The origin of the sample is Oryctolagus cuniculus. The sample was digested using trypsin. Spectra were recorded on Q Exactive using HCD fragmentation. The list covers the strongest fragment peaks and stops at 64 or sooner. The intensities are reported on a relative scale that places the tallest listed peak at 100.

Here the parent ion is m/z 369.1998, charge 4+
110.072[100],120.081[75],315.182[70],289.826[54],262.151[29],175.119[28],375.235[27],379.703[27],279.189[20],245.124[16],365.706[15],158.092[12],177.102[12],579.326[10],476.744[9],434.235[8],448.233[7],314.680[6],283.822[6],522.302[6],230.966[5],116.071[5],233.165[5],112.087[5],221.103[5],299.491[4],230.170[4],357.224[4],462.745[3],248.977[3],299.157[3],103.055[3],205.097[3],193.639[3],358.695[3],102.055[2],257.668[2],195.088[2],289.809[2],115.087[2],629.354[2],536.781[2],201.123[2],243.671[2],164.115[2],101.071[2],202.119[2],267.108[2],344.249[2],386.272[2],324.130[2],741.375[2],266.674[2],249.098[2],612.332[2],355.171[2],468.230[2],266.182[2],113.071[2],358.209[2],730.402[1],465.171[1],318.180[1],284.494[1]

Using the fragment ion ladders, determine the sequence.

At charge 4+, a precursor m/z of 369.1998 gives a neutral mass of 1472.770 Da.

y ions, from the C-terminus, starting at water plus a proton (19.018):
y1 175.119: +156.101 = R
y2 262.151: +87.032 = S
y3 375.235: +113.084 = L/I
y4 522.302: +147.067 = F
y5 579.326: +57.024 = G
Last y ion to whole peptide (MH+): 894.45 = a stretch that the mass alone does not identify

From the N-terminus, the b series, with one proton (1.007) as its origin:
b1 386.272: +385.265 = R with the terminal +229.16
b3 629.354: +243.082 = a gap consistent with D + Q, or E + N, or G + W

Given the precursor mass, the b ion at 629.354 and the y ion at 579.326 break bonds that are 266.10 apart: a gap consistent with E + H

The steps fix [TMT6plex]-R[gap 243.082][gap 266.10]GFLSR, where a mass stands for residues that they leave open. Leu and Ile weigh the same, so both are written L.

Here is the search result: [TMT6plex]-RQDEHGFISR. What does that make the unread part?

QD weighs 243.086, for the gap of 243.082.
EH weighs 266.102, for the gap of 266.10.
Peptide mass: 1472.769 Da (calculated).

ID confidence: 0.99
Annotation: 110.072 -> imm(H), 120.081 -> imm(F), 315.182 -> b3++, 262.151 -> y2+, 175.119 -> y1+, 375.235 -> y3+, 379.703 -> b4++, 245.124 -> y2-NH3+, 158.092 -> y1-NH3+, 177.102 -> int. GF-CO, 579.326 -> y5+, 476.744 -> b6++, 448.233 -> b5++, 522.302 -> y4+, 112.087 -> imm(R-NH3), 230.170 -> whole tag, 357.224 -> y3-H2O+, 299.157 -> b5+++, 205.097 -> int. GF, 193.639 -> b1++, 358.695 -> y6++, 102.055 -> imm(E), 257.668 -> b2++, 195.088 -> int. HG, 629.354 -> b3+, 201.123 -> int. IS, 101.071 -> imm(Q), 267.108 -> int. EH, 386.272 -> b1+, 324.130 -> int. EHG, 741.375 -> b4-NH3+, 249.098 -> int. EH-H2O, 612.332 -> b3-NH3+, 468.230 -> b6-NH3++, 358.209 -> y3-NH3+, 318.180 -> int. GFI